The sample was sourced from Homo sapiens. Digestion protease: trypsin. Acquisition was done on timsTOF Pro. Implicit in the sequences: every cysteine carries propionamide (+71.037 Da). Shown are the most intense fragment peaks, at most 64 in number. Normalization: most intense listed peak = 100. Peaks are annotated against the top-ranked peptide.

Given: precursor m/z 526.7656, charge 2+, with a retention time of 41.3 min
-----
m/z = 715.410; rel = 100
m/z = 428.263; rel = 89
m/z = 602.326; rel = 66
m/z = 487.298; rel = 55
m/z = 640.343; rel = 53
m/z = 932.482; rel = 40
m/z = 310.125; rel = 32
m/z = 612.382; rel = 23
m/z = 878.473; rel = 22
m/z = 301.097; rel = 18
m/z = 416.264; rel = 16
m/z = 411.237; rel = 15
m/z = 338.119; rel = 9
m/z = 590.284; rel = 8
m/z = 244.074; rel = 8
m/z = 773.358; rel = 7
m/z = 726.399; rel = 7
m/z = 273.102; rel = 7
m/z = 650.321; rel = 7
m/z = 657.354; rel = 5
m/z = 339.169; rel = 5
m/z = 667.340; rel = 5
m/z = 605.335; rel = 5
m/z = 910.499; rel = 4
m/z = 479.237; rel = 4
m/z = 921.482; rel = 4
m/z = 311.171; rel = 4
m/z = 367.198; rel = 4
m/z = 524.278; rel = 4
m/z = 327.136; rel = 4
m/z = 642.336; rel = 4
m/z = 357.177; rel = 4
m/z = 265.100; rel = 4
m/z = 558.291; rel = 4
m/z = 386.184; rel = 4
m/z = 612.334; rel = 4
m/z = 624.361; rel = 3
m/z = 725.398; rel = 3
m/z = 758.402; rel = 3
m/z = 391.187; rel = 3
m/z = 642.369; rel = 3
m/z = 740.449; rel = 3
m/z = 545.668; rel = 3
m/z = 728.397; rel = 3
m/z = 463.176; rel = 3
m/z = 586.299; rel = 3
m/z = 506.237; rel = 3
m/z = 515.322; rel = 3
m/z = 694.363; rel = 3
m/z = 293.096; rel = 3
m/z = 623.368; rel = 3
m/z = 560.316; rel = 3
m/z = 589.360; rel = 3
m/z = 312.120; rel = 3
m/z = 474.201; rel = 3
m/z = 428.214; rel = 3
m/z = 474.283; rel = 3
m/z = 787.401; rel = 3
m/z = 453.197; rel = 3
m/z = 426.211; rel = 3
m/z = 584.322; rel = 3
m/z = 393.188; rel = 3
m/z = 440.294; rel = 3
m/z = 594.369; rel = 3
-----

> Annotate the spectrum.
y4 (416.26), y5 +A (487.30), y6 +D (602.33), y7 +L (715.41), y8 +Y (878.47), b2 +CY (338.12), y6-H2O (584.32), a2 (310.13), int LDAG (357.18)

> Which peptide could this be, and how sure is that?
CYLDAGLAR
Estimated confidence: 99%

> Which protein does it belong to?
Large ribosomal subunit protein uL18 (RPL5, P46777), residues 144 to 152.